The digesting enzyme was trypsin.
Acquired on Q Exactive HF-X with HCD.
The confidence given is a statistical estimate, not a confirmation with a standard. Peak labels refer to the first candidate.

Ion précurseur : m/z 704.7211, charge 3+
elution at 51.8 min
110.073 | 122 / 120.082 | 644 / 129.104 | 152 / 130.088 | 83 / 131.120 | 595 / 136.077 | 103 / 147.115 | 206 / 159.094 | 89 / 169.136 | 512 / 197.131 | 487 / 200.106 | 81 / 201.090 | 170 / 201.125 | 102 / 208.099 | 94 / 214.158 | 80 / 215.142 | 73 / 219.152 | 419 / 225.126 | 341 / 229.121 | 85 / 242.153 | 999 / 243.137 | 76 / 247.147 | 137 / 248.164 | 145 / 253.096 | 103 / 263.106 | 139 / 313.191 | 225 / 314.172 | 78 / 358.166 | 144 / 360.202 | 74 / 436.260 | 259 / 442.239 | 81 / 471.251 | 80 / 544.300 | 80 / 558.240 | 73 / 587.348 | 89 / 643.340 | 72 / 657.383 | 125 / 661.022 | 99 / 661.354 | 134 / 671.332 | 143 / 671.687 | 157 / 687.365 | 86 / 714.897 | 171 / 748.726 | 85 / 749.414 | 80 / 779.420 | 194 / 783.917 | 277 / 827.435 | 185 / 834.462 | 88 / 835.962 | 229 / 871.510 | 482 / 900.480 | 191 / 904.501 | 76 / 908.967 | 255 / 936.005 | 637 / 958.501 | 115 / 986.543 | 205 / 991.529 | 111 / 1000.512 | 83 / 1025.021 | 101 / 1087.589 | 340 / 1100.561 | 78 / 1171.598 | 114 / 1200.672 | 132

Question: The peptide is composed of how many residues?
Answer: Length: 18 residues.

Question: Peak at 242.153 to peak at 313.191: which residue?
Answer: Observed 71.038, residue mass 71.037, matched to alanine (A).

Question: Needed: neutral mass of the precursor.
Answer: From (m/z − 1.00728) × 3 we get 2111.141 Da.

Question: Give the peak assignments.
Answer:
* 147.12 = y1
* 248.16 = y2
* 587.35 = y5
* 871.51 = y7
* 436.26 = y7²⁺
* 986.54 = y8
* 1087.59 = y9
* 544.30 = y9²⁺
* 1200.67 = y10
* 657.38 = y11²⁺
* 714.90 = y12²⁺
* 779.42 = y13²⁺
* 835.96 = y14²⁺
* 900.48 = y15²⁺
* 936.01 = y16²⁺
* 242.15 = b2
* 313.19 = b3
* 442.24 = b4
* 129.10 = y1-H2O
* 130.09 = y1-NH3
* 991.53 = y17-NH3²⁺
* 225.13 = b2-NH3
* 214.16 = a2
* 197.13 = internal IT-H2O
* 200.11 = internal QA
* 201.09 = internal AE
* 201.13 = internal DL-CO
* 215.14 = internal IT
* 229.12 = internal DL
* 243.14 = internal EL
* 358.17 = internal LED
* 471.25 = internal LEDL

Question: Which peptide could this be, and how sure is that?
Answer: LQAELEDLITN[Deamidated]QRPEITK, very high, 99%

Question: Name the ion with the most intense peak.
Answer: Ion b2 is the peak at m/z 242.153: the first 2 residues (LQ), charge 1+.